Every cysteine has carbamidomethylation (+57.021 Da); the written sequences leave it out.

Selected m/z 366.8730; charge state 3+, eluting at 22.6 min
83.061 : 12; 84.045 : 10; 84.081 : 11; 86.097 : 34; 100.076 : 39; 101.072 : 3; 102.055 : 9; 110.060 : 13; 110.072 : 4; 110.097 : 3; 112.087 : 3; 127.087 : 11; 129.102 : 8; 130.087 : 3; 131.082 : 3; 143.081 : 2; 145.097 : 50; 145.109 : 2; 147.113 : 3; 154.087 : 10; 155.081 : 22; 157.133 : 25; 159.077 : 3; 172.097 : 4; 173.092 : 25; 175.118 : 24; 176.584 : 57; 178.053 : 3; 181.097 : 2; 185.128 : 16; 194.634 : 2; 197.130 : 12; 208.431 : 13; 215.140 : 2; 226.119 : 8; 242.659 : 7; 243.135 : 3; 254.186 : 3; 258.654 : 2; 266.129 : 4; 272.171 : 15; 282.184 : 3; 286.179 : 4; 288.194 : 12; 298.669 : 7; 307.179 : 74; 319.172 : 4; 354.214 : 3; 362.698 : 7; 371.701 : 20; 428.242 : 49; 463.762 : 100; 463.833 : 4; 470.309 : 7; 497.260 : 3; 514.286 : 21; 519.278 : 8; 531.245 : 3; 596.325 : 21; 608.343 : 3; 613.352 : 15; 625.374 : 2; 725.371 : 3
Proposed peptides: {"ATALEPANRR": 0.99}
PTMs: none; Monoisotopic mass: 1097.5942 Da; Precursor mass error: +2.7 ppm; Matched intensity: 64%; Backbone bonds with an ion: 7 of 9; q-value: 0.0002; Protein match: Ferredoxin--NAD+ reductase (RAM_38860, A0A9R0UCP0); Species: Amycolatopsis mediterranei; Order taken from the database: A7-R9
Ion assignments: y1 +R = 175.118 | y4^2 +ANR = 258.654 | y5 +P = 613.352 | y5^2 = 307.179 | y6^2 +E = 371.701 | y7^2 +L = 428.242 | y8^2 +A = 463.762 | y9^2 +T = 514.286 | b2 +AT = 173.092 | y5-NH3 = 596.325 | y5-NH3^2 = 298.669 | y6-NH3 = 725.371 | y6-H2O^2 = 362.698 | b2-H2O = 155.081 | b3-H2O = 226.119 | a2 = 145.097 | internal-AL-CO = 157.133 | internal-AL = 185.128 | internal-LE-CO = 215.140 | internal-LE = 243.135 | immonium E-H2O = 84.045 | immonium L/I = 86.097 | immonium E = 102.055 | immonium R-NH3 = 112.087

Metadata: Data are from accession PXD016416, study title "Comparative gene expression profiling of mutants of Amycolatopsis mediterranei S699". Species of origin: Amycolatopsis mediterranei S699. Conditions of this sample: material: cells. Enzyme: trypsin. Acquisition instrument: Q Exactive.